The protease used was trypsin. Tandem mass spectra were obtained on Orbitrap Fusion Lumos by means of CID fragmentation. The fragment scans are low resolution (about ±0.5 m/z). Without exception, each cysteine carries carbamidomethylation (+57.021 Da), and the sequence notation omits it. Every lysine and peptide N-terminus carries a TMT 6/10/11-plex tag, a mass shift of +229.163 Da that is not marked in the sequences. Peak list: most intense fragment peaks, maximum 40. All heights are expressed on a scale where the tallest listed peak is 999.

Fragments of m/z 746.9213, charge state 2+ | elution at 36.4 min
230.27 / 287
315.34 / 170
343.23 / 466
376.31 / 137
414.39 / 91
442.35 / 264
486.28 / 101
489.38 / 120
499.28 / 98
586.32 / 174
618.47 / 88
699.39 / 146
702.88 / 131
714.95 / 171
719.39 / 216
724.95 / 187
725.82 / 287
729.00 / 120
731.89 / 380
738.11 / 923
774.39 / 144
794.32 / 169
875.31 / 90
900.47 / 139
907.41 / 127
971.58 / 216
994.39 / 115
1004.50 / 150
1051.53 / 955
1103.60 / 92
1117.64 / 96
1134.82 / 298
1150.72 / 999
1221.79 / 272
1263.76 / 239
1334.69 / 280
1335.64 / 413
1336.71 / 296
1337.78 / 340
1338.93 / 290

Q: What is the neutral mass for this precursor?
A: The value is 1491.828 Da, the product of (m/z − 1.00728) and 2.

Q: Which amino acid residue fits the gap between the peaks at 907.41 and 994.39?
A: Peak-to-peak difference 86.98; matches serine (S), residue mass 87.03.

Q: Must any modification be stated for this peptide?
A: No, there is none to report.

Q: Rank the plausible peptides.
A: LVGSLSNAYSPR
Conf.: confident, 99%

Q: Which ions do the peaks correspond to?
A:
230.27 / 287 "n/a"
315.34 / 170 "a1"
343.23 / 466 "b1"
376.31 / 137 "n/a"
414.39 / 91 "a2"
442.35 / 264 "b2"
486.28 / 101 "n/a"
489.38 / 120 "n/a"
499.28 / 98 "b3"
586.32 / 174 "b4"
618.47 / 88 "n/a"
699.39 / 146 "b5"
702.88 / 131 "n/a"
714.95 / 171 "n/a"
719.39 / 216 "n/a"
724.95 / 187 "n/a"
725.82 / 287 "n/a"
729.00 / 120 "n/a"
731.89 / 380 "n/a"
738.11 / 923 "precursor-H2O++"
774.39 / 144 "n/a"
794.32 / 169 "y7"
875.31 / 90 "n/a"
900.47 / 139 "b7"
907.41 / 127 "y8"
971.58 / 216 "b8"
994.39 / 115 "y9"
1004.50 / 150 "n/a"
1051.53 / 955 "y10"
1103.60 / 92 "n/a"
1117.64 / 96 "b9-NH3"
1134.82 / 298 "b9"
1150.72 / 999 "y11"
1221.79 / 272 "b10"
1263.76 / 239 "n/a"
1334.69 / 280 "n/a"
1335.64 / 413 "n/a"
1336.71 / 296 "n/a"
1337.78 / 340 "n/a"
1338.93 / 290 "n/a"

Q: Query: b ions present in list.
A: b1, b2, b3, b4, b5, b7, b8, b9 and b10.

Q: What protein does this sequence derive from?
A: UDP-N-acetylglucosamine transferase subunit ALG14 (Alg14, Q9D081), residues 55 to 66.

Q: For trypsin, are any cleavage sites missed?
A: Count: 0.